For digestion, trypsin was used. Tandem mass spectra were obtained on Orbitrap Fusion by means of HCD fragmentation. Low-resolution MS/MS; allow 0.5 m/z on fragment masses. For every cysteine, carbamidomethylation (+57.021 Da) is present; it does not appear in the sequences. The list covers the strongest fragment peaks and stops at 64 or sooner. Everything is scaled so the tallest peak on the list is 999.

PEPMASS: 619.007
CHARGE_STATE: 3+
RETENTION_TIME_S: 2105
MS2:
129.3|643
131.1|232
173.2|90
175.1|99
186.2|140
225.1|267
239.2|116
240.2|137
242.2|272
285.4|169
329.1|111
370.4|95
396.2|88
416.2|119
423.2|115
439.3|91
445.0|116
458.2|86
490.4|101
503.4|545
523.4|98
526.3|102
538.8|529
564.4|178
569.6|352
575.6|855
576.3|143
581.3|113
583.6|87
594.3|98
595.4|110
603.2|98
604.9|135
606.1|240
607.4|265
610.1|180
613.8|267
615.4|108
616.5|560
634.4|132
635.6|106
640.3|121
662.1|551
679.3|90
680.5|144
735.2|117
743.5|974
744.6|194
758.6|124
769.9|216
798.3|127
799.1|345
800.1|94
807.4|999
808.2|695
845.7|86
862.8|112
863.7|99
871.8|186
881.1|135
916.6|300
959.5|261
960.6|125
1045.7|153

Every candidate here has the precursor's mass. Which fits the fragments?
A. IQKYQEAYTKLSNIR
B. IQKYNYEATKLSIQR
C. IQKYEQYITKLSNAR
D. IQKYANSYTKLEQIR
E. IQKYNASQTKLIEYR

Option: B; peptide: IQKYNYEATKLSIQR. b and y ions matched to peaks: 8 for A, 17 for B, 7 for C, 10 for D and 10 for E.

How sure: 99%
Ions assigned: y(13)++ 807.4 | y(12)++ 743.5 | y(5) 616.5 | y(11)++ 662.1 | y(4) 503.4 | y(13)+++ 538.8 | y(8) 916.6 | b(2) 242.2 | b(2)-NH3 225.1 | y(6) 744.6 | y(14)++ 871.8 | y(9) 1045.7 | y(10)++ 604.9 | y(3) 416.2 | y(1) 175.1 | y(9)++ 523.4 | b(3) 370.4 | y(7) 845.7